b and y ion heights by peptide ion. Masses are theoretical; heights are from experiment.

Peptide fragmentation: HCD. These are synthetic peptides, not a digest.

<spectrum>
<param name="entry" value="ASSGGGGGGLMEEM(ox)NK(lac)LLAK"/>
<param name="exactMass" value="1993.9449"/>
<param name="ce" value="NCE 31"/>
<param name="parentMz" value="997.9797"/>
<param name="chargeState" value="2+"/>
<peaks>
<pt mass_to_charge="147.113" rel_int="57" assignment="y1"/>
<pt mass_to_charge="159.076" rel_int="24" assignment="b2"/>
<pt mass_to_charge="218.150" rel_int="100" assignment="y2"/>
<pt mass_to_charge="303.130" rel_int="8" assignment="b4"/>
<pt mass_to_charge="331.234" rel_int="62" assignment="y3"/>
<pt mass_to_charge="417.173" rel_int="2" assignment="b6"/>
<pt mass_to_charge="444.318" rel_int="63" assignment="y4"/>
<pt mass_to_charge="474.194" rel_int="7" assignment="b7"/>
<pt mass_to_charge="531.216" rel_int="21" assignment="b8"/>
<pt mass_to_charge="588.237" rel_int="21" assignment="b9"/>
<pt mass_to_charge="644.434" rel_int="9" assignment="y5"/>
<pt mass_to_charge="647.823" rel_int="13" assignment="y10 2+"/>
<pt mass_to_charge="701.321" rel_int="14" assignment="b10"/>
<pt mass_to_charge="758.477" rel_int="20" assignment="y6"/>
<pt mass_to_charge="776.324" rel_int="10" assignment="b16 2+"/>
<pt mass_to_charge="832.362" rel_int="3" assignment="b11"/>
<pt mass_to_charge="846.918" rel_int="4" assignment="y16 2+"/>
<pt mass_to_charge="875.429" rel_int="5" assignment="y17 2+"/>
<pt mass_to_charge="905.512" rel_int="16" assignment="y7"/>
<pt mass_to_charge="962.461" rel_int="14" assignment="y19 2+"/>
<pt mass_to_charge="1034.555" rel_int="30" assignment="y8"/>
<pt mass_to_charge="1090.447" rel_int="3" assignment="b13"/>
<pt mass_to_charge="1163.598" rel_int="35" assignment="y9"/>
<pt mass_to_charge="1294.638" rel_int="44" assignment="y10"/>
<pt mass_to_charge="1351.525" rel_int="6" assignment="b15"/>
<pt mass_to_charge="1407.722" rel_int="7" assignment="y11"/>
<pt mass_to_charge="1464.744" rel_int="20" assignment="y12"/>
<pt mass_to_charge="1521.765" rel_int="9" assignment="y13"/>
<pt mass_to_charge="1551.641" rel_int="4" assignment="b16"/>
<pt mass_to_charge="1578.787" rel_int="4" assignment="y14"/>
<pt mass_to_charge="1635.808" rel_int="15" assignment="y15"/>
<pt mass_to_charge="1692.829" rel_int="6" assignment="y16"/>
</peaks>
</spectrum>

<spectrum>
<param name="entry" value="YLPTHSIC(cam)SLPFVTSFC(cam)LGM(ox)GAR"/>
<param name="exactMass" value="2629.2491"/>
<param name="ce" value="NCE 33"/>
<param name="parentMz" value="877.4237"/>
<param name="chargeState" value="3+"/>
<peaks>
<pt mass_to_charge="175.119" rel_int="100" assignment="y1"/>
<pt mass_to_charge="507.234" rel_int="40" assignment="y5"/>
<pt mass_to_charge="812.430" rel_int="20" assignment="b7"/>
</peaks>
</spectrum>

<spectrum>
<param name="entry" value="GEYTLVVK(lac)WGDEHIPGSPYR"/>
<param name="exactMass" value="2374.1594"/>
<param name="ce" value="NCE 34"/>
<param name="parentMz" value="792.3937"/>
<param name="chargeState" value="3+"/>
<peaks>
<pt mass_to_charge="175.119" rel_int="100" assignment="y1"/>
<pt mass_to_charge="187.071" rel_int="12" assignment="b2"/>
<pt mass_to_charge="290.148" rel_int="9" assignment="y5 2+"/>
<pt mass_to_charge="350.135" rel_int="8" assignment="b3"/>
<pt mass_to_charge="451.182" rel_int="6" assignment="b4"/>
<pt mass_to_charge="676.341" rel_int="65" assignment="y6"/>
<pt mass_to_charge="707.331" rel_int="10" assignment="y12 2+"/>
<pt mass_to_charge="926.484" rel_int="11" assignment="y8"/>
<pt mass_to_charge="1227.575" rel_int="22" assignment="y11"/>
<pt mass_to_charge="1413.655" rel_int="9" assignment="y12"/>
</peaks>
</spectrum>

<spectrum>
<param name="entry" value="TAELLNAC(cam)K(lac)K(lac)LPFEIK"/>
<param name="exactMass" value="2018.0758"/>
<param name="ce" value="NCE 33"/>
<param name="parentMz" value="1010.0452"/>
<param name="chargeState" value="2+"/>
<peaks>
<pt mass_to_charge="147.113" rel_int="65" assignment="y1"/>
<pt mass_to_charge="173.092" rel_int="25" assignment="b2"/>
<pt mass_to_charge="260.197" rel_int="15" assignment="y2"/>
<pt mass_to_charge="302.135" rel_int="55" assignment="b3"/>
<pt mass_to_charge="415.219" rel_int="20" assignment="b4"/>
<pt mass_to_charge="633.361" rel_int="100" assignment="y5"/>
<pt mass_to_charge="746.445" rel_int="25" assignment="y6"/>
<pt mass_to_charge="880.450" rel_int="19" assignment="b14 2+"/>
<pt mass_to_charge="946.561" rel_int="12" assignment="y7"/>
</peaks>
</spectrum>

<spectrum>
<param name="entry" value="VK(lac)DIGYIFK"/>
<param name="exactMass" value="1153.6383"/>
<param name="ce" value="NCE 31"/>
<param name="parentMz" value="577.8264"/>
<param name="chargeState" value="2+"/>
<peaks>
<pt mass_to_charge="147.113" rel_int="29" assignment="y1"/>
<pt mass_to_charge="293.166" rel_int="1" assignment="b5 2+"/>
<pt mass_to_charge="294.181" rel_int="60" assignment="y2"/>
<pt mass_to_charge="300.192" rel_int="44" assignment="b2"/>
<pt mass_to_charge="407.265" rel_int="32" assignment="y3"/>
<pt mass_to_charge="415.219" rel_int="32" assignment="b3"/>
<pt mass_to_charge="428.234" rel_int="5" assignment="y7 2+"/>
<pt mass_to_charge="431.239" rel_int="4" assignment="b7 2+"/>
<pt mass_to_charge="528.292" rel_int="23" assignment="y8 2+"/>
<pt mass_to_charge="528.303" rel_int="23" assignment="b4"/>
<pt mass_to_charge="570.329" rel_int="17" assignment="y4"/>
<pt mass_to_charge="585.324" rel_int="4" assignment="b5"/>
<pt mass_to_charge="627.350" rel_int="33" assignment="y5"/>
<pt mass_to_charge="740.434" rel_int="28" assignment="y6"/>
<pt mass_to_charge="748.388" rel_int="10" assignment="b6"/>
<pt mass_to_charge="855.461" rel_int="100" assignment="y7"/>
<pt mass_to_charge="861.472" rel_int="3" assignment="b7"/>
<pt mass_to_charge="1055.577" rel_int="33" assignment="y8"/>
</peaks>
</spectrum>

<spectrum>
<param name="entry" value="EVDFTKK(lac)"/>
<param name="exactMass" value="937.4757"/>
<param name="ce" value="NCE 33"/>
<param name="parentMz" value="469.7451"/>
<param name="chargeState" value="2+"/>
<peaks>
<pt mass_to_charge="219.134" rel_int="3" assignment="y1"/>
<pt mass_to_charge="229.118" rel_int="13" assignment="b2"/>
<pt mass_to_charge="298.176" rel_int="13" assignment="y4 2+"/>
<pt mass_to_charge="347.229" rel_int="73" assignment="y2"/>
<pt mass_to_charge="448.277" rel_int="100" assignment="y3"/>
<pt mass_to_charge="595.345" rel_int="44" assignment="y4"/>
<pt mass_to_charge="710.372" rel_int="93" assignment="y5"/>
<pt mass_to_charge="720.356" rel_int="3" assignment="b6"/>
<pt mass_to_charge="809.440" rel_int="3" assignment="y6"/>
</peaks>
</spectrum>

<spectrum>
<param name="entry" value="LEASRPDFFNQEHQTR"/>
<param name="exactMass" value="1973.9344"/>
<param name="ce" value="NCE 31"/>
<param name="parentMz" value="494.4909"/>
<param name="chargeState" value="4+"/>
<peaks>
<pt mass_to_charge="175.119" rel_int="26" assignment="y1"/>
<pt mass_to_charge="181.100" rel_int="1" assignment="y4 3+"/>
<pt mass_to_charge="243.134" rel_int="49" assignment="b2"/>
<pt mass_to_charge="271.146" rel_int="21" assignment="y4 2+"/>
<pt mass_to_charge="279.156" rel_int="3" assignment="b5 2+"/>
<pt mass_to_charge="399.696" rel_int="3" assignment="y6 2+"/>
<pt mass_to_charge="404.225" rel_int="21" assignment="y3"/>
<pt mass_to_charge="441.202" rel_int="1" assignment="y10 3+"/>
<pt mass_to_charge="458.730" rel_int="4" assignment="b8 2+"/>
<pt mass_to_charge="525.587" rel_int="4" assignment="y12 3+"/>
<pt mass_to_charge="541.284" rel_int="62" assignment="y4"/>
<pt mass_to_charge="554.597" rel_int="9" assignment="y13 3+"/>
<pt mass_to_charge="557.304" rel_int="1" assignment="b5"/>
<pt mass_to_charge="567.266" rel_int="13" assignment="b14 3+"/>
<pt mass_to_charge="578.276" rel_int="100" assignment="y14 3+"/>
<pt mass_to_charge="589.285" rel_int="6" assignment="b10 2+"/>
<pt mass_to_charge="603.786" rel_int="3" assignment="y9 2+"/>
<pt mass_to_charge="621.291" rel_int="45" assignment="y15 3+"/>
<pt mass_to_charge="661.300" rel_int="3" assignment="y10 2+"/>
<pt mass_to_charge="670.327" rel_int="24" assignment="y5"/>
<pt mass_to_charge="709.826" rel_int="8" assignment="y11 2+"/>
<pt mass_to_charge="786.365" rel_int="5" assignment="b13 2+"/>
<pt mass_to_charge="798.385" rel_int="11" assignment="y6"/>
<pt mass_to_charge="912.428" rel_int="14" assignment="y7"/>
<pt mass_to_charge="1059.497" rel_int="2" assignment="y8"/>
</peaks>
</spectrum>

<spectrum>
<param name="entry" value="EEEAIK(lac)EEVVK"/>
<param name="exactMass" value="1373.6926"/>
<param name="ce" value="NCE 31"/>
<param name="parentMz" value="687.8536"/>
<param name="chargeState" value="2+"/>
<peaks>
<pt mass_to_charge="147.113" rel_int="64" assignment="y1"/>
<pt mass_to_charge="246.181" rel_int="28" assignment="y2"/>
<pt mass_to_charge="259.092" rel_int="39" assignment="b2"/>
<pt mass_to_charge="302.171" rel_int="10" assignment="y5 2+"/>
<pt mass_to_charge="345.250" rel_int="16" assignment="y3"/>
<pt mass_to_charge="388.135" rel_int="53" assignment="b3"/>
<pt mass_to_charge="402.229" rel_int="9" assignment="y6 2+"/>
<pt mass_to_charge="458.771" rel_int="20" assignment="y7 2+"/>
<pt mass_to_charge="459.172" rel_int="9" assignment="b4"/>
<pt mass_to_charge="474.292" rel_int="25" assignment="y4"/>
<pt mass_to_charge="565.267" rel_int="1" assignment="b9 2+"/>
<pt mass_to_charge="603.335" rel_int="55" assignment="y5"/>
<pt mass_to_charge="772.372" rel_int="3" assignment="b6"/>
<pt mass_to_charge="803.451" rel_int="100" assignment="y6"/>
<pt mass_to_charge="916.535" rel_int="61" assignment="y7"/>
<pt mass_to_charge="987.572" rel_int="43" assignment="y8"/>
<pt mass_to_charge="1116.615" rel_int="19" assignment="y9"/>
<pt mass_to_charge="1245.657" rel_int="1" assignment="y10"/>
</peaks>
</spectrum>

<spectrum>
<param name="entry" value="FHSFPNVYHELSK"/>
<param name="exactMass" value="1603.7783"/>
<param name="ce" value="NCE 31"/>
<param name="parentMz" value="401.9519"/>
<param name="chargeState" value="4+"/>
<peaks>
<pt mass_to_charge="147.113" rel_int="100" assignment="y1"/>
<pt mass_to_charge="234.145" rel_int="11" assignment="y2"/>
<pt mass_to_charge="238.639" rel_int="2" assignment="y4 2+"/>
<pt mass_to_charge="285.135" rel_int="90" assignment="b2"/>
<pt mass_to_charge="307.169" rel_int="17" assignment="y5 2+"/>
<pt mass_to_charge="308.648" rel_int="3" assignment="b5 2+"/>
<pt mass_to_charge="347.229" rel_int="13" assignment="y3"/>
<pt mass_to_charge="362.857" rel_int="9" assignment="y9 3+"/>
<pt mass_to_charge="372.167" rel_int="51" assignment="b3"/>
<pt mass_to_charge="388.701" rel_int="61" assignment="y6 2+"/>
<pt mass_to_charge="415.203" rel_int="1" assignment="b7 2+"/>
<pt mass_to_charge="438.235" rel_int="40" assignment="y7 2+"/>
<pt mass_to_charge="476.271" rel_int="14" assignment="y4"/>
<pt mass_to_charge="495.256" rel_int="23" assignment="y8 2+"/>
<pt mass_to_charge="496.735" rel_int="5" assignment="b8 2+"/>
<pt mass_to_charge="519.235" rel_int="24" assignment="b4"/>
<pt mass_to_charge="543.783" rel_int="6" assignment="y9 2+"/>
<pt mass_to_charge="613.330" rel_int="36" assignment="y5"/>
<pt mass_to_charge="729.362" rel_int="5" assignment="y12 2+"/>
<pt mass_to_charge="730.331" rel_int="9" assignment="b6"/>
<pt mass_to_charge="776.394" rel_int="25" assignment="y6"/>
<pt mass_to_charge="992.462" rel_int="2" assignment="b8"/>
</peaks>
</spectrum>